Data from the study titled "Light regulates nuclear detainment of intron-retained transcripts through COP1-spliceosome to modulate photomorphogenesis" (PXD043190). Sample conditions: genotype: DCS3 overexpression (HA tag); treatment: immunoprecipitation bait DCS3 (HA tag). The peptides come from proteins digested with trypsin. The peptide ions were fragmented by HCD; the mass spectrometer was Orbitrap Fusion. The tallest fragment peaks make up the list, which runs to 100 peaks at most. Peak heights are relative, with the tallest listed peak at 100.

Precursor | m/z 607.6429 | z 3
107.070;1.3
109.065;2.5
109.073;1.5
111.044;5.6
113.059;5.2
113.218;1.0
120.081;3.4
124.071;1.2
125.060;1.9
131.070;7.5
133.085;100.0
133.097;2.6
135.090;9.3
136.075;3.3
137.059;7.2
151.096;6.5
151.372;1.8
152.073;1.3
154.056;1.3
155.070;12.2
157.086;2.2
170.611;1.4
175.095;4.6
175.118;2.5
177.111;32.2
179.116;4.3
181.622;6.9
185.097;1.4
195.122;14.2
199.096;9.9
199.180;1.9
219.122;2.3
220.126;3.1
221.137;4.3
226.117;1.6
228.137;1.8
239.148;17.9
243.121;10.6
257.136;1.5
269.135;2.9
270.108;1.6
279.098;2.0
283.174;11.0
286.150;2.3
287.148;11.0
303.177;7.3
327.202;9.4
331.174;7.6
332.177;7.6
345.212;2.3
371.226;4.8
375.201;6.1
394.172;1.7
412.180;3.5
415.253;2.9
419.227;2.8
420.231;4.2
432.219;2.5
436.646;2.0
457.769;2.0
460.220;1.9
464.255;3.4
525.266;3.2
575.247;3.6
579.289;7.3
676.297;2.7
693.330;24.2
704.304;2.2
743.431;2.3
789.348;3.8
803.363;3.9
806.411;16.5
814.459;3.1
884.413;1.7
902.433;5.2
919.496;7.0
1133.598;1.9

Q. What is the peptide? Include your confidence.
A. IDGPAAYDVLINFEQR, probability 99%

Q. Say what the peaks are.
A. 120.081 is immonium F | 136.075 is immonium Y | 175.118 is y1 | 286.150 is y2-17 | 303.177 is y2 | 432.219 is y3 | 525.266 is b6 | 579.289 is y4 | 676.297 is y5-17 | 693.330 is y5 | 803.363 is b8 | 806.411 is y6 | 884.413 is b9-18 | 902.433 is b9 | 919.496 is y7 | 1133.598 is y9